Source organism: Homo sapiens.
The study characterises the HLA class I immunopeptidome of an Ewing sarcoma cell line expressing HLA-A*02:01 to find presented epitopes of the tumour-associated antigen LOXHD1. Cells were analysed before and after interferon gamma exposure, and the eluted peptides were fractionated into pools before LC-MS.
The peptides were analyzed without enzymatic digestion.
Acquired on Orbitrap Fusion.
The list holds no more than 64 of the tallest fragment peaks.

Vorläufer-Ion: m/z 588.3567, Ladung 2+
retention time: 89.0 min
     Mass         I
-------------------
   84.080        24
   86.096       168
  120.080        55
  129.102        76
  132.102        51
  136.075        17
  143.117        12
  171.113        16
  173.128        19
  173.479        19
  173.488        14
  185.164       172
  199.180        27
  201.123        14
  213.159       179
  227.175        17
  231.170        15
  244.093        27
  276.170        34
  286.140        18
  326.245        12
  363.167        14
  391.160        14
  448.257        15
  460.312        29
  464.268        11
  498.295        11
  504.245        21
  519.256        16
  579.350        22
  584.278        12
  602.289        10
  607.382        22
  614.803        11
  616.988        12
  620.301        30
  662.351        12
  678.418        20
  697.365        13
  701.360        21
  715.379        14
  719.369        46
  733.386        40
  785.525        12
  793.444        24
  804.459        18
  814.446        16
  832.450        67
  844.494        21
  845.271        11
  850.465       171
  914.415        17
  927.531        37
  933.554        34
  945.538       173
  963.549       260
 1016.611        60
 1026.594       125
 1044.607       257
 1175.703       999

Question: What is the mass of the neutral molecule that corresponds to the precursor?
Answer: Multiplying (m/z − 1.00728) by 2 gives a neutral mass of 1174.699 Da.

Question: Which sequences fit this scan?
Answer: VLIGDAFKTVL
Estimated probability: 0.99

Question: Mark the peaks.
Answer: 84.080 is K-17 immonium, 86.096 is L/I immonium, 120.080 is F immonium, 132.102 is y1, 143.117 is IG-28 internal, 171.113 is IG internal, 173.128 is TV-28 internal, 185.164 is a2, 199.180 is LI-28 internal, 201.123 is TV internal, 213.159 is b2, 227.175 is LI internal, 231.170 is y2, 244.093 is GDA internal, 276.170 is FK internal, 286.140 is IGD internal, 326.245 is b3, 391.160 is GDAF internal, 448.257 is AFKT internal, 460.312 is y4, 464.268 is b9-18^2, 498.295 is b5, 579.350 is parent-18^2, 607.382 is y5, 678.418 is y6, 793.444 is y7, 832.450 is y8-18, 844.494 is b8, 850.465 is y8, 927.531 is b9-18, 945.538 is b9, 963.549 is y9, 1016.611 is a10, 1026.594 is b10-18, 1044.607 is b10, 1175.703 is parent